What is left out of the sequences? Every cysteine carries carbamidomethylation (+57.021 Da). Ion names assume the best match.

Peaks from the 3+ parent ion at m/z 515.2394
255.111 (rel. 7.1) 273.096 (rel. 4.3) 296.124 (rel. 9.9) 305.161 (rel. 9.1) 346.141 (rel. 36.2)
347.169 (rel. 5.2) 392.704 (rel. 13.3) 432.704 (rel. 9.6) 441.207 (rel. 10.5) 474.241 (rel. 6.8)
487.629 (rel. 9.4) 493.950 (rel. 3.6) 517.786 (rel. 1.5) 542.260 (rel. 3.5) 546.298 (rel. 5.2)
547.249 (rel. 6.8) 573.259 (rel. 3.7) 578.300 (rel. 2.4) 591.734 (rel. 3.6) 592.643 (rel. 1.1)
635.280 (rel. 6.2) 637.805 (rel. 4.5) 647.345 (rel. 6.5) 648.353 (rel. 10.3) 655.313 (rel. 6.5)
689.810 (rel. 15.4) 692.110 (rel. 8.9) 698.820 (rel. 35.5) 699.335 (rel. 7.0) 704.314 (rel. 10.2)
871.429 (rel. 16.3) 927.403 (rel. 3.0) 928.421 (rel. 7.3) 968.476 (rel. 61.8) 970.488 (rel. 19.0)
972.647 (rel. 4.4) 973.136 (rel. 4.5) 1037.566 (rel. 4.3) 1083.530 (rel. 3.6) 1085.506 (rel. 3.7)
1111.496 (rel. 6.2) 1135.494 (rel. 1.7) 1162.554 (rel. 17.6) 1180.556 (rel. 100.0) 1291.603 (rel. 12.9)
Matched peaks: 1180.556 = y10 | 968.476 = y8 | 346.141 = b3-H2O | 698.820 = y12^2 | 1162.554 = y10-H2O | 871.429 = y7 | 689.810 = y12-H2O^2 | 392.704 = y6^2 | 1291.603 = y11-H2O | 547.249 = b10-H2O^2 | 647.345 = y5 | 655.313 = y11^2 | 635.280 = PDPSHT internal | 1111.496 = b10 | 546.298 = y4 | 542.260 = y9^2
Rank 1: FSEPDPSHTLEER [almost certain]
Mods: none; Formula: C66H98N18O25; Explained intensity: 66%; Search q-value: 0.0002; From protein: SPARC-related modular calcium-binding protein 1 (SMOC1, Q9H4F8); Location: 350-362; Order taken from the database: E11-R13

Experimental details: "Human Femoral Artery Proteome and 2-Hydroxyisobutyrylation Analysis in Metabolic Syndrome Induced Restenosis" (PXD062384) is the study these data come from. Source species: Homo sapiens. Proteolysis: trypsin. Instrument = timsTOF Pro. Fragments with a clear isotope pattern were recalculated as singly charged ions.